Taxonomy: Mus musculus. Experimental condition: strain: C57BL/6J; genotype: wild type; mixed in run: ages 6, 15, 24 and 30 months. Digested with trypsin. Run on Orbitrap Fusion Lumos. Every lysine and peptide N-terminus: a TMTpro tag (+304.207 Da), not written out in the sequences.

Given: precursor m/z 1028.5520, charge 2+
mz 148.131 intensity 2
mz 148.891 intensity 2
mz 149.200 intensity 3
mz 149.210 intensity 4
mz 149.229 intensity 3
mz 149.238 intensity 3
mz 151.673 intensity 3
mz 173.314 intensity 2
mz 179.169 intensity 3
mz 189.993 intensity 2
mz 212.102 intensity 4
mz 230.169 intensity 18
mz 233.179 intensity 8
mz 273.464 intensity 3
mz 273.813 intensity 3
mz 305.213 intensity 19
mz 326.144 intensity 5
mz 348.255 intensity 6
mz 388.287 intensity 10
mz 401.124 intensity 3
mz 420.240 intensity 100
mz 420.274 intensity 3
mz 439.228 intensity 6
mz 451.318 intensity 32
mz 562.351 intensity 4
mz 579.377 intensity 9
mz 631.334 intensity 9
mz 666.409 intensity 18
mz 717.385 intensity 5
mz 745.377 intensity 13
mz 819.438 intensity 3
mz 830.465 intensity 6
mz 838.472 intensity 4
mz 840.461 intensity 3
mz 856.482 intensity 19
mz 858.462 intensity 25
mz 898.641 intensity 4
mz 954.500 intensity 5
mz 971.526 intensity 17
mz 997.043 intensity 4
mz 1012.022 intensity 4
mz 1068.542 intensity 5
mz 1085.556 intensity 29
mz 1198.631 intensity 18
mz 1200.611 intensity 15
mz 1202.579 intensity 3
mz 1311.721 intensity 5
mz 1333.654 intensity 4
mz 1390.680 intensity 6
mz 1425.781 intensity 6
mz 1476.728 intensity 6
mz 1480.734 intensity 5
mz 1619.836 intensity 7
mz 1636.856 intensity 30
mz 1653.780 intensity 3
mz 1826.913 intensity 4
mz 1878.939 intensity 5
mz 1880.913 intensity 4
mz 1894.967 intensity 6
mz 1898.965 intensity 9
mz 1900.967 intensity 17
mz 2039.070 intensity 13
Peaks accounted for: b1 (420.24), y1 (451.32), y11 (1636.86), y6 (1085.56), b5 (858.46), y4 (856.48), cleaved tag (305.21), y7 (1198.63), y3 (666.41), b8 (1200.61), b4 (745.38), b3 (631.33), y2 (579.38), y11-NH3 (1619.84), b9 (1390.68), int(PNNL) (439.23), a5 (830.47), int(PNN) (326.14), a4 (717.39), y8 (1311.72), y4-H2O (838.47), int(PN) (212.10), y2-NH3 (562.35)
Candidate: DPNNLLNDW(+3.99)SQK
Match confidence: 90%
PTMs: oxidation to kynurenine on W9
Precursor mass error: +0.6 ppm
Matched intensity: 65%
Bonds covered: 9 of 11
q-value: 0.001
Protein: 26S proteasome non-ATPase regulatory subunit 12 (Psmd12, Q9D8W5)
Residues: 420-431
Taxon: Mus musculus